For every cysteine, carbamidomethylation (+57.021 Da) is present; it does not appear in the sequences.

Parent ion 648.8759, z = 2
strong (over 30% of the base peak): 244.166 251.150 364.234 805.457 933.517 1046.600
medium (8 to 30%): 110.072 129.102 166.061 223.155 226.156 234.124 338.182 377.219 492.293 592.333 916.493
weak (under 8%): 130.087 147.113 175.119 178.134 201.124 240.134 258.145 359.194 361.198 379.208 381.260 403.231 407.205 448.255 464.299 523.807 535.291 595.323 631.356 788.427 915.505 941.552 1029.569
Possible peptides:
1) LHLQPIKEYR: 0.99
Mods: none; Molecular formula: C60H97N17O15; Calculated monoisotopic mass: 1295.7350 Da; Error: +1.7 ppm; Share of listed intensity explained: 70%; Bond coverage: 7 of 9; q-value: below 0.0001; Measured neutral mass: 1295.737 Da; Residues the ladder does not order: P5-I6, K7-E8
Matched peaks:
- 251.150: b2+
- 805.457: y6+
- 1046.600: y8+
- 364.234: b3+
- 933.517: y7+
- 338.182: y2+
- 592.333: y9++
- 223.155: a2+
- 492.293: b4+
- 110.072: imm H
- 916.493: y7-NH3+
- 175.119: y1+
- 240.134: internal KE-H2O
- 258.145: internal KE
- 379.208: internal HLQ
- 915.505: y7-H2O+
- 1029.569: y8-NH3+
- 403.231: y6++
- 788.427: y6-NH3+
- 941.552: b8-H2O+
- 595.323: y4+
- 523.807: y8++
- 464.299: a4+

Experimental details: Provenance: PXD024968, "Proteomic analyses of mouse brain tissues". Organism: Mus musculus. Digestion of the proteins employed trypsin. Run on Q Exactive HF, fragmented with HCD.